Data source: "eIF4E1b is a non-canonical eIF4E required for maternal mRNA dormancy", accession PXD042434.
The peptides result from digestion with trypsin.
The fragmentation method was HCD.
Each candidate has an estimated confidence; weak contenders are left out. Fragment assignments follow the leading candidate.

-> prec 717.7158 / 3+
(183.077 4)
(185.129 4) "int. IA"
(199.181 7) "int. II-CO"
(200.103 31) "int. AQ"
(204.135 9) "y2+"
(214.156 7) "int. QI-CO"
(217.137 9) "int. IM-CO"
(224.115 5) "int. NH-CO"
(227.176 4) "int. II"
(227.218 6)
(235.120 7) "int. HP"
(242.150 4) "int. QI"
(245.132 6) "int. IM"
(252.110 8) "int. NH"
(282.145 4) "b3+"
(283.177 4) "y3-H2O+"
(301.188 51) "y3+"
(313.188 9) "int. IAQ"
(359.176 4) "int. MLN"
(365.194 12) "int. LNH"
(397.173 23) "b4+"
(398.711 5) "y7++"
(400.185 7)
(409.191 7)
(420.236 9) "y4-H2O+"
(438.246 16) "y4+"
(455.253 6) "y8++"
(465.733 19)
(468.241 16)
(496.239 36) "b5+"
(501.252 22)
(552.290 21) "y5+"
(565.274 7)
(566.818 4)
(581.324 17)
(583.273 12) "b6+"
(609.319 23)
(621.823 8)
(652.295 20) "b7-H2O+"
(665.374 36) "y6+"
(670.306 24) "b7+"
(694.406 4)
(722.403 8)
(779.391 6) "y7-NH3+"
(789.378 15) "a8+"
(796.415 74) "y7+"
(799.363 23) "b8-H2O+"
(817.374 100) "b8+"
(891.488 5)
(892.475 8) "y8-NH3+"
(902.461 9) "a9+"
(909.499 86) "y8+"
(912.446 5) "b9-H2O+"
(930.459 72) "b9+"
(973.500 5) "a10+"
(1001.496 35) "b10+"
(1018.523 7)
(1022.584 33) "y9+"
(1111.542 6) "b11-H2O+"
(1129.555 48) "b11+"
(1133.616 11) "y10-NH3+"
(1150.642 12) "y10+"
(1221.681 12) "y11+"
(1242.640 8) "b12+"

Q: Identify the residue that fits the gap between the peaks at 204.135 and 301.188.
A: Observed 97.053, residue mass 97.053, matched to proline (P).

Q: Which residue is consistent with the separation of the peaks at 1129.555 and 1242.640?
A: Spacing 113.085 -> leucine or isoleucine (L/I), residue mass 113.084.

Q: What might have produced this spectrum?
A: PPSDVSSFIAQIIMLNHPGK
How sure: 99%

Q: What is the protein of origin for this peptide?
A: Elongation factor 1-alpha (eef1a1l3, Q7ZWA1), residues 358 to 377.

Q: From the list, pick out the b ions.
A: b3, b4, b5, b6, b7, b8, b9, b10, b11 and b12.

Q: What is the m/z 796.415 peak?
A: You are looking at y7+ at m/z 796.415, which corresponds to the last 7 residues (MLNHPGK), charge 1+.